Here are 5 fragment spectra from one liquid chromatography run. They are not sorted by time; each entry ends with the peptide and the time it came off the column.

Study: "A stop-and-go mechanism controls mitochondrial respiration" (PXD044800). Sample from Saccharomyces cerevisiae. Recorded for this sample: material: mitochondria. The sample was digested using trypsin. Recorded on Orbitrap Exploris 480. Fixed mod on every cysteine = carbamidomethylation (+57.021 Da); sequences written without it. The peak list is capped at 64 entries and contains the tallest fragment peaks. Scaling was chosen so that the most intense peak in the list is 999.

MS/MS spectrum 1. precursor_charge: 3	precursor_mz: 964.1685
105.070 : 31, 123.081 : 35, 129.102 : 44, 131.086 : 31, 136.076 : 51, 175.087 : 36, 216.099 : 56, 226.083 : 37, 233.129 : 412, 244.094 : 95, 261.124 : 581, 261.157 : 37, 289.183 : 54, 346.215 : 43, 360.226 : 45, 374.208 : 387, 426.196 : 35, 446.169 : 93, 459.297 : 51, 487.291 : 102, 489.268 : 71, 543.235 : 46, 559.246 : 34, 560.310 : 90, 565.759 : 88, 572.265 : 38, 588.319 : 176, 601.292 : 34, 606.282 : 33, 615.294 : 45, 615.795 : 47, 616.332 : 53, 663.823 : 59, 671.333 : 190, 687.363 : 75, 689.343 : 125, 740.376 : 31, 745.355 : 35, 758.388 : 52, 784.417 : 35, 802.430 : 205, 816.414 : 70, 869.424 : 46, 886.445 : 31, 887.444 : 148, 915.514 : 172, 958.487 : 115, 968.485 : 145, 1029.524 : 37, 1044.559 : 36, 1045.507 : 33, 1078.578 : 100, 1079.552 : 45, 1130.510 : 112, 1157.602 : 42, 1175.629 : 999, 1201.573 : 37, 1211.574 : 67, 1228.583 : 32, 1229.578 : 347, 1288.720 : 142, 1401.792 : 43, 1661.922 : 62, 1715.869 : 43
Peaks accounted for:
mz,ion
289.18,y(3)
360.23,y(4)
489.27,y(5)
560.31,y(6)
689.34,y(7)
802.43,y(8)
915.51,y(9)
1078.58,y(10)
1175.63,y(11)
588.32,y(11)++
1288.72,y(12)
1401.79,y(13)
1661.92,y(15)
244.09,b(2)
446.17,b(3)
559.25,b(4)
758.39,b(6)
886.45,b(7)
1130.51,b(9)
565.76,b(9)++
1229.58,b(10)
615.29,b(10)++
663.82,b(11)++
745.36,b(12)++
1715.87,b(14)
129.10,y(1)-H2O
671.33,y(7)-H2O
784.42,y(8)-H2O
1157.60,y(11)-H2O
226.08,b(2)-H2O
740.38,b(6)-H2O
869.42,b(7)-NH3
1211.57,b(10)-H2O
606.28,b(10)-H2O++
216.10,a(2)
958.49,p-NH3+++
233.13,internal PY-CO
261.12,internal PY
374.21,internal PYL
487.29,internal PYLL
616.33,internal PYILE
136.08,imm. Y
615.80,b(10)++ 13C
Match: NEW[+15.9949]IKAQEDVPYLLPYILEAEAAAK
Reliability: 90%
Elution time: 146.7 minutes

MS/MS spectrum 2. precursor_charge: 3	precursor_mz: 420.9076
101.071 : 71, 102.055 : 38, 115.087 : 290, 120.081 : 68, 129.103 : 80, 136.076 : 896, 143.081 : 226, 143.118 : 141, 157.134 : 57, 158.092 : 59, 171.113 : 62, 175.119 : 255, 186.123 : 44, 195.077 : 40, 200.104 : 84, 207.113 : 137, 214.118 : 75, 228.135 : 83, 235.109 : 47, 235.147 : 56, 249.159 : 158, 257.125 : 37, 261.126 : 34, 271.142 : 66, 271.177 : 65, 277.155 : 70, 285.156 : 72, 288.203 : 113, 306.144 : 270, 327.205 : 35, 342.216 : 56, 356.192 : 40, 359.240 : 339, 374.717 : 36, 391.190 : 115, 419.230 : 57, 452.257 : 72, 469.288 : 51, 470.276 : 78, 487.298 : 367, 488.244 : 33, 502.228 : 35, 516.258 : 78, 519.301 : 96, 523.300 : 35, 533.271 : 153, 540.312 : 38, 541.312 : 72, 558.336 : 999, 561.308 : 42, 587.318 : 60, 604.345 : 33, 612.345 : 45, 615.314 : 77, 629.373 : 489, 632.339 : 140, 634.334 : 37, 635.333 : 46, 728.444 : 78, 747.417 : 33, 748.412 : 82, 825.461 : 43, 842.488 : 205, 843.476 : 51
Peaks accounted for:
mz,ion
175.12,y(1)
288.20,y(2)
359.24,y(3)
487.30,y(4)
558.34,y(5)
629.37,y(6)
728.44,y(7)
842.49,y(8)
143.08,b(2)
306.14,b(3)
419.23,b(4)
533.27,b(5)
632.34,b(6)
158.09,y(1)-NH3
271.18,y(2)-NH3
342.22,y(3)-NH3
469.29,y(4)-H2O
470.28,y(4)-NH3
541.31,y(5)-NH3
612.35,y(6)-NH3
825.46,y(8)-NH3
615.31,b(6)-NH3
115.09,a(2)
604.35,a(6)
143.12,internal VA-CO
171.11,internal VA
186.12,internal NV-CO
200.10,internal AQ
207.11,internal AY-CO
214.12,internal NV
228.14,internal LN
235.11,internal AY
249.16,internal YL-CO
271.14,internal AAQ
277.16,internal YL
285.16,internal NVA
327.21,internal LNV
356.19,internal NVAA
101.07,imm. Q
136.08,imm. Y
Match: AAYLNVAAQAIR
Reliability: 99%
Elution time: 94.8 minutes

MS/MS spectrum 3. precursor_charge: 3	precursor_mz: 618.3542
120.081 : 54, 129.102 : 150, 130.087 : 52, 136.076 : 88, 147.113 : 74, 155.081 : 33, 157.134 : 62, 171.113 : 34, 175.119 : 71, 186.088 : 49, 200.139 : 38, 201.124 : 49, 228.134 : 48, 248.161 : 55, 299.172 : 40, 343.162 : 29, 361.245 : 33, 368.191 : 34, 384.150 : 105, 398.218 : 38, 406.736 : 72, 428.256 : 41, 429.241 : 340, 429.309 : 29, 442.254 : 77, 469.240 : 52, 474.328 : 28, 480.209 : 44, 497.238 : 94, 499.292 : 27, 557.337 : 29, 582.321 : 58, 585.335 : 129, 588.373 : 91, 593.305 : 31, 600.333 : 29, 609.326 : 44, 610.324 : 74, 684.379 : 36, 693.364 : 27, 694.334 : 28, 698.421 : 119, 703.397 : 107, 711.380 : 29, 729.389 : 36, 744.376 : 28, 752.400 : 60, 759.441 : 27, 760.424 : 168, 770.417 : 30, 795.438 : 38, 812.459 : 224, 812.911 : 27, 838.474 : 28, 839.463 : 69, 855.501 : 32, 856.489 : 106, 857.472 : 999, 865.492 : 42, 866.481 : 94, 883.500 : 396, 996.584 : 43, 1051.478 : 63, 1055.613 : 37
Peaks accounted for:
mz,ion
147.11,y(1)
248.16,y(2)
361.25,y(3)
474.33,y(4)
588.37,y(5)
703.40,y(6)
760.42,y(7)
857.47,y(8)
429.24,y(8)++
200.14,b(2)
585.34,b(6)
698.42,b(7)
812.46,b(8)
406.74,b(8)++
883.50,b(9)
442.25,b(9)++
996.58,b(10)
129.10,y(1)-H2O
130.09,y(1)-NH3
839.46,y(8)-H2O
368.19,b(4)-NH3
795.44,b(8)-NH3
398.22,b(8)-NH3++
865.49,b(9)-H2O
866.48,b(9)-NH3
557.34,a(6)
855.50,a(9)
155.08,internal PG
186.09,internal AN
201.12,internal SI
228.13,internal IN
299.17,internal INA
343.16,internal N[+0.9840]NI
384.15,internal PGN[+0.9840]N
497.24,internal PGN[+0.9840]NI
610.32,internal PGN[+0.9840]NIL
Match: AKANSIINAIPGN[+0.9840]NILTK
Reliability: 90%
Runners-up: AKANSIINAIPGNN[+0.9840]ILTK - 5%
The site of the modification is ambiguous.
Elution time: 107.1 minutes

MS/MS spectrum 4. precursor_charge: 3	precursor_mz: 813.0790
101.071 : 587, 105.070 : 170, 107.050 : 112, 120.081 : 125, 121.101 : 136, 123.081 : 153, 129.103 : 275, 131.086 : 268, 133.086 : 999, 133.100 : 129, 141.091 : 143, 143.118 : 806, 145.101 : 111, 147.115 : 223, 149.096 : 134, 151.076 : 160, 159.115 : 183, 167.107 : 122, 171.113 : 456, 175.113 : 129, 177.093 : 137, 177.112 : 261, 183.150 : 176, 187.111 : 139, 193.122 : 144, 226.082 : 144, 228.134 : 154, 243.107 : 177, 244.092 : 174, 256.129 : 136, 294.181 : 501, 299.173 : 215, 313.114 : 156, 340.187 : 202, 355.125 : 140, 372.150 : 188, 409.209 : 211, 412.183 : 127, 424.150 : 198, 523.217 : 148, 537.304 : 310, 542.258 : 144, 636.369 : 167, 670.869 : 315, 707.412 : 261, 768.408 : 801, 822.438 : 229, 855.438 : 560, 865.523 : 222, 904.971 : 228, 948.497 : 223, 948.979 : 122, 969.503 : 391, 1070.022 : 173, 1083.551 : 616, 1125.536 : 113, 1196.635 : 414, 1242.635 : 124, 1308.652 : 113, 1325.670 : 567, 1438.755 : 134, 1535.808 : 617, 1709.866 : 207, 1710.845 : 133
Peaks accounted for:
mz,ion
147.12,y(1)
294.18,y(2)
409.21,y(3)
537.30,y(4)
636.37,y(5)
707.41,y(6)
822.44,y(7)
969.50,y(8)
1083.55,y(9)
1196.64,y(10)
1325.67,y(11)
1438.76,y(12)
1535.81,y(13)
768.41,y(13)++
1709.87,y(15)
855.44,y(15)++
904.97,y(16)++
948.50,y(17)++
1070.02,y(19)++
171.11,b(2)
299.17,b(3)
542.26,b(5)
129.10,y(1)-H2O
1308.65,y(11)-NH3
1125.54,y(20)-NH3++
143.12,a(2)
226.08,internal NE-H2O
228.13,internal VQ
243.11,internal QN
244.09,internal NE
340.19,internal PIE
372.15,internal QNE
101.07,imm. Q
120.08,imm. F
Match: AVQNESVSSPIELNFDAVKDFK
Reliability: 99%
Elution time: 125.7 minutes

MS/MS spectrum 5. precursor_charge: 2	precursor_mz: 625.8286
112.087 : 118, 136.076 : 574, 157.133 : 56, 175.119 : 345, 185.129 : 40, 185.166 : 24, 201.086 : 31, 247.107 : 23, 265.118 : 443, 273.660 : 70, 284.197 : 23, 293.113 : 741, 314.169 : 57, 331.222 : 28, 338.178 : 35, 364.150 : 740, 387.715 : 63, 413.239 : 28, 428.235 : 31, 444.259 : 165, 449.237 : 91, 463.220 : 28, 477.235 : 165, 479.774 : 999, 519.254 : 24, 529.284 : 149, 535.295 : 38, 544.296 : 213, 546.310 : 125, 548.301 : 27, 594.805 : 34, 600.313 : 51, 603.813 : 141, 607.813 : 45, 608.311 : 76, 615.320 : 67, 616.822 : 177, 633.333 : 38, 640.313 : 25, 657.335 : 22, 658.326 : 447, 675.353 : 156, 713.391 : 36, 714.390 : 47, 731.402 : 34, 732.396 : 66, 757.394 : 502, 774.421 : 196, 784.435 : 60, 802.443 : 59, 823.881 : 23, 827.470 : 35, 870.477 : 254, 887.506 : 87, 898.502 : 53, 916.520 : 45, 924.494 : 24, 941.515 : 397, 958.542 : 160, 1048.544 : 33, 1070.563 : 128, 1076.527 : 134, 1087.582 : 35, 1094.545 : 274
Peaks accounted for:
mz,ion
175.12,y(1)
331.22,y(2)
546.31,y(4)
675.35,y(5)
338.18,y(5)++
774.42,y(6)
387.72,y(6)++
887.51,y(7)
444.26,y(7)++
958.54,y(8)
479.77,y(8)++
1087.58,y(9)
544.30,y(9)++
293.11,b(2)
364.15,b(3)
477.24,b(4)
1076.53,b(9)
428.24,y(3)-NH3
529.28,y(4)-NH3
658.33,y(5)-NH3
757.39,y(6)-NH3
870.48,y(7)-NH3
941.52,y(8)-NH3
1070.56,y(9)-NH3
535.30,y(9)-H2O++
265.12,a(2)
449.24,a(4)
1048.54,a(9)
616.82,p-H2O++
157.13,internal AL-CO
185.13,internal AL
201.09,internal EA
284.20,internal ALV
314.17,internal EAL
413.24,internal EALV
112.09,imm. R-NH3
136.08,imm. Y
Match: YEALVETNRR
Reliability: 99%
Elution time: 64.3 minutes